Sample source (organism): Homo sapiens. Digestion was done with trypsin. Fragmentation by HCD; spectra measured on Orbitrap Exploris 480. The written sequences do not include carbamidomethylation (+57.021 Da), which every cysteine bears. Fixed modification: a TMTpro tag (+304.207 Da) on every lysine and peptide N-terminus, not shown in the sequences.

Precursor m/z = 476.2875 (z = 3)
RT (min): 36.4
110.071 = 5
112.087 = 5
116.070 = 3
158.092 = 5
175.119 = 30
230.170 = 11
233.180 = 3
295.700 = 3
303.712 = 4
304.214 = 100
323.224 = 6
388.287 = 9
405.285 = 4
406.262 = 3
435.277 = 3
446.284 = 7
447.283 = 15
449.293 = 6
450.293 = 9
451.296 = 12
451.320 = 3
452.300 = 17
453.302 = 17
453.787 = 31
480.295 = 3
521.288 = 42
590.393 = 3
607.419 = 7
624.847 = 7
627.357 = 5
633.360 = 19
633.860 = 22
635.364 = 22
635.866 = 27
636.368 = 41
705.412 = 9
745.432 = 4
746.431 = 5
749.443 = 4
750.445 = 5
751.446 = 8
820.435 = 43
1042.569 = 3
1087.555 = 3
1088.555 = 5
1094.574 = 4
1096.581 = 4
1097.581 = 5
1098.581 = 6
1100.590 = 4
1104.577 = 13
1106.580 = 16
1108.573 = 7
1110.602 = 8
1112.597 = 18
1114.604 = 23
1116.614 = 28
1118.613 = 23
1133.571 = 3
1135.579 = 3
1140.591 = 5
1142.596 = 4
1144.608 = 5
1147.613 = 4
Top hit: TDLADKR (highly likely, 95%)
Formula: C49[13C]14H109N13[15N]4O19 | Monoisotopic mass: 1425.8437 Da | Bond coverage: 5 of 6 | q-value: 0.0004 | Observed mass: 1425.841 Da
Assigned peaks:
112.087 imm(R-17)
158.092 y1-17
175.119 y1
295.700 y2-17^2+
304.214 y2^2+
406.262 b1
453.787 y5^2+
521.288 b2
590.393 y2-17
607.419 y2
705.412 b4
820.435 b5